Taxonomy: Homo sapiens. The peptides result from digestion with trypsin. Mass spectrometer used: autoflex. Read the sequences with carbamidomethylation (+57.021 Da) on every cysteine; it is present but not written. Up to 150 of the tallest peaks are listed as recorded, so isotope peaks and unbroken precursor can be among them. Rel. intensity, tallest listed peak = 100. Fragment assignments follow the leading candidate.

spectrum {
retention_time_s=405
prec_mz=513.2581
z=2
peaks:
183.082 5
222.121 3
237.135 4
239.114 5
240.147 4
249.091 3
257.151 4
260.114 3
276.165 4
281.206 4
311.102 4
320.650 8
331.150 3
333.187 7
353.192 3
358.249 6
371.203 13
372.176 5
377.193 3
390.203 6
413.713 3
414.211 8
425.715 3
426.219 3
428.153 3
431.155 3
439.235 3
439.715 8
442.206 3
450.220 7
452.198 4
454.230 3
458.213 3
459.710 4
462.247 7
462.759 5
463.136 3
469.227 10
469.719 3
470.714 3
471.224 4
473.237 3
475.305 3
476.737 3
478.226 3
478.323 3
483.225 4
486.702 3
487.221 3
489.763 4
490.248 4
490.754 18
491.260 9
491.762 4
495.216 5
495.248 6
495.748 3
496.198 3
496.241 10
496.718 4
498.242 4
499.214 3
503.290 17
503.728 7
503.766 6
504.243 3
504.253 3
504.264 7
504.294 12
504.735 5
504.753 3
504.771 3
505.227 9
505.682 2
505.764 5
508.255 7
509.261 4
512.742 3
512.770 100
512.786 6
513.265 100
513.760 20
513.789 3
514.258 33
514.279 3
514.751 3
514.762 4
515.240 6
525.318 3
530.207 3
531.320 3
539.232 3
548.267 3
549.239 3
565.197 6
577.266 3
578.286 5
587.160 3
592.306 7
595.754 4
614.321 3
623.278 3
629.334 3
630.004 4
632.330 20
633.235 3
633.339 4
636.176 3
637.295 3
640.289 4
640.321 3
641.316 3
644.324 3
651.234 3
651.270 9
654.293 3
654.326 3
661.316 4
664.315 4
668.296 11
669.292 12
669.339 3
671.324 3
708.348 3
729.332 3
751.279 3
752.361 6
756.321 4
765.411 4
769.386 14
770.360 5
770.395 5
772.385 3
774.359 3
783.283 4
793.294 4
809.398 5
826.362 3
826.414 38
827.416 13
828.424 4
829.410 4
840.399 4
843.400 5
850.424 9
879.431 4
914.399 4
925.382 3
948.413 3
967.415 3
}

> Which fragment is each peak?
b3-H2O: 239.11
y3: 333.19
y4: 390.20
y8++: 413.71
y9-NH3++: 469.23
y5: 503.29
p-H2O++: 504.25
y6-H2O: 614.32
y6: 632.33
y6 M+1: 633.34
y7-NH3: 752.36
y7: 769.39
y7 M+1: 770.40
y8-NH3: 809.40
y8: 826.41
y8 M+1: 827.42
y8 M+2: 828.42

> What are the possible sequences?
AQGHELGASR 99%

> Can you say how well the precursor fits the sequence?
Taking 513.2598 as the calculated m/z, the error equals -3.3 ppm.

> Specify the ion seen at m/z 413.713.
The ion observed at m/z 413.713 is y8++. It represents the last 8 residues (GHELGASR), charge 2+.